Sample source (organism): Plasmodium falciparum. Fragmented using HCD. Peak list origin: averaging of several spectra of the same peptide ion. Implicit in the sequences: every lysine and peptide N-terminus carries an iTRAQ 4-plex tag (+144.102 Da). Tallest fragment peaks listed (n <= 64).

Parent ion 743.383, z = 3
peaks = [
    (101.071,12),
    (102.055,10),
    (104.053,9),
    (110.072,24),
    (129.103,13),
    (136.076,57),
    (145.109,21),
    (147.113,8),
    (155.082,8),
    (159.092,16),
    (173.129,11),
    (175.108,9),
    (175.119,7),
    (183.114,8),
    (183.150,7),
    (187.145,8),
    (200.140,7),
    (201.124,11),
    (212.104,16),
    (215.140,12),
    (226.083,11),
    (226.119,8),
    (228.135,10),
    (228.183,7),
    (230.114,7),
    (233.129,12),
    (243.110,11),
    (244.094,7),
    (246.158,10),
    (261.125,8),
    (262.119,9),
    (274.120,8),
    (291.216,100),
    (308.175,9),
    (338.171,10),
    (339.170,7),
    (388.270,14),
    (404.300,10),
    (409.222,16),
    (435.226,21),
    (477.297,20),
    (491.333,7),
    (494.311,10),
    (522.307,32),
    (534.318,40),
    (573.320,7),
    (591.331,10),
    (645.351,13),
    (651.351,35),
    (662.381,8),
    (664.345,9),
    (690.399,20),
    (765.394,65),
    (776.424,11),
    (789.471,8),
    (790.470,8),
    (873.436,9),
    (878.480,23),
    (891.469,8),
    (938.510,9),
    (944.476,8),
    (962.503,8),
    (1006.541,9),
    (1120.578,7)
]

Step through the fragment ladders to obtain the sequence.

Precursor m/z 743.383 at 3+ works out to 2227.127 Da neutral mass.

The y series is read from the C-terminus and starts from water plus a proton (19.018):
y1 291.216: +272.198 = K(+144.10)
y2 477.297: +186.081 = W
y3 534.318: +57.021 = G
y4 662.381: +128.063 = Q
y5 776.424: +114.043 = N
Whole peptide (MH+) minus the last y ion: 1451.71 = residues not identified by this step

Series: b; read from: N-terminus; start: a proton (1.007):
b1 246.158: +245.151 = T with the terminal +144.10
b2 409.222: +163.064 = Y
b3 522.307: +113.085 = L/I
b4 651.351: +129.044 = E
b5 765.394: +114.043 = N
b6 878.480: +113.086 = L/I
b7 1006.541: +128.061 = Q
b8 1120.578: +114.037 = N

Across the two ladders, b 1120.578 to the complement of y 776.424: 332.14 = residues not identified by this step

These steps get as far as TYLENLQN[gap 332.14]NQGWK, leaving the gaps open. Leu and Ile weigh the same, so both are written L.

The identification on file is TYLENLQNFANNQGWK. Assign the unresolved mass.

- FAN: calculated 332.148, observed 332.14
Peptide mass: 2227.127 Da (calculated).

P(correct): 99%
Annotation: 101.071 (Imm-Q), 102.055 (Imm-E), 136.076 (Imm-Y), 145.109 (tag ion), 159.092 (Imm-W), 200.140 (NL-CO internal), 226.083 (EN-H2O internal), 228.135 (NL internal), 243.110 (QN internal), 244.094 (EN internal), 246.158 (b1), 262.119 (NF internal), 291.216 (y1), 409.222 (b2), 477.297 (y2), 494.311 (a3), 522.307 (b3), 534.318 (y3), 645.351 (y4-NH3), 651.351 (b4), 662.381 (y4), 765.394 (b5), 776.424 (y5), 873.436 (y6-NH3), 878.480 (b6), 944.476 (y7-NH3), 1006.541 (b7), 1120.578 (b8)